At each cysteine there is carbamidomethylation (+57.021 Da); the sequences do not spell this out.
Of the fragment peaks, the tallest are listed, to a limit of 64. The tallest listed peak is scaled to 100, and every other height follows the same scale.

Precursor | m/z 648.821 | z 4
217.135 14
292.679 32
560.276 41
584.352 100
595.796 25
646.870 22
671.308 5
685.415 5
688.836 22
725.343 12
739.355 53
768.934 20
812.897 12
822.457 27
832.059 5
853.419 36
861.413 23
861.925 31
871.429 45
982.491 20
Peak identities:
y5	584.352
y5++	292.679
y7 +HT	822.457
y8 +C	982.491
y9++ +H	560.276
y10++ +A	595.796
y11++ +W	688.836
y12++ +T	739.355
y13++ +F	812.897
y14++ +P	861.413
y18+++	725.343
b6	671.308
b8 +LS	871.429
b8-H2O	853.419
Top candidate: VATFHDLSPFTWAHCHTPQIAR
Assignment confidence: 98%
Other possibilities: -
Mods: only the fixed ones | Backbone bonds with an ion: 11 of 21 | Organism: Pseudomonas putida | Measured neutral mass: 2591.255 Da

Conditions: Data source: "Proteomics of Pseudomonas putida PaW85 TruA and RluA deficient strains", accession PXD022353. The sample was sourced from Pseudomonas putida KT2440. Conditions of this sample: strain: PaW85 (KT2440 isogenic); material: whole cells; genotype: wild type; medium: M9 glucose + casamino acids; time: mid-log phase. Peptides were generated by digestion with trypsin. Run on LTQ Orbitrap XL.